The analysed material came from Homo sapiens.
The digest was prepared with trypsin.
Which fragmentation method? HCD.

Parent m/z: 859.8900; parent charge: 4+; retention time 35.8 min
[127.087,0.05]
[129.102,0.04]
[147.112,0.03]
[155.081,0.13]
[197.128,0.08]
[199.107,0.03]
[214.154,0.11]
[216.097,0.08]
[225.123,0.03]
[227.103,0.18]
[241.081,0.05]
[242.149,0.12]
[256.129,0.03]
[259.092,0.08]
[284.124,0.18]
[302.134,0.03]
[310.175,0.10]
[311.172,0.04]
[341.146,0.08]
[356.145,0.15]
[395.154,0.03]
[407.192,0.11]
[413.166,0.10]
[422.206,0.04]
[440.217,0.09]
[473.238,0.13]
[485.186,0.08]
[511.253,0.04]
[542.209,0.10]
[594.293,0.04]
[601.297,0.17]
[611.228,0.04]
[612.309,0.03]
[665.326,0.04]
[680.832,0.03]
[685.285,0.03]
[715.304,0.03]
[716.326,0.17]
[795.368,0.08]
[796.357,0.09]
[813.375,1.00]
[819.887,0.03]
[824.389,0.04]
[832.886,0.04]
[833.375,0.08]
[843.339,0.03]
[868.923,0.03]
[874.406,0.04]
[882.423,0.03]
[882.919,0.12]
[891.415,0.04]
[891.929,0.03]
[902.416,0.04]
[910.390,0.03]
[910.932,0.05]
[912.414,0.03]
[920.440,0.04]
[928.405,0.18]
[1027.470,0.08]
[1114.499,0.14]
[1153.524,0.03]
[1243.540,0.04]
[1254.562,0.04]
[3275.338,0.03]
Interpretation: QLSQATAAATNHTTDNGVGPEEESVDPN[Deamidated]QYYK (85%); QLSQATAAATNHTTDNGVGPEEESVDPNQ[Deamidated]YYK (5%)
Too few site-determining ions to place the modification firmly.
Molecular formula: C144H218N40O58
Mass error: -0.9 ppm
Protein: Lysine--tRNA ligase (KARS1, Q15046)
Taxon: Homo sapiens
Order not shown by the fragments: Q1-L2, S3-V18, G19-E22
Peak assignments (first sequence): 127.087 is internal-GP-28 | 129.102 is y1-18 | 147.112 is y1 | 155.081 is internal-GP | 199.107 is internal-PE-28 | 214.154 is a2 | 216.097 is internal-SQ | 225.123 is b2-17 | 227.103 is internal-PE | 241.081 is internal-EE-18 | 242.149 is b2 | 259.092 is internal-EE | 284.124 is internal-GPE | 302.134 is internal-SVD | 310.175 is y2 | 311.172 is b3-18 | 341.146 is internal-PN[Deamidated]Q | 356.145 is internal-PEE | 407.192 is y6^2 | 413.166 is internal-GPEE | 440.217 is b4-17 | 473.238 is y3 | 485.186 is internal-PEEE | 511.253 is b5-17 | 601.297 is y4 | 716.326 is y5 | 796.357 is y6-17 | 813.375 is y6 | 832.886 is b17-18^2 | 833.375 is b17-17^2 | 882.423 is b18-18^2 | 882.919 is b18-17^2 | 891.415 is b18^2 | 910.390 is y7-18 | 910.932 is b19-18^2 | 928.405 is y7 | 1027.470 is y8 | 1114.499 is y9 | 1153.524 is b23-17^2 | 1243.540 is y10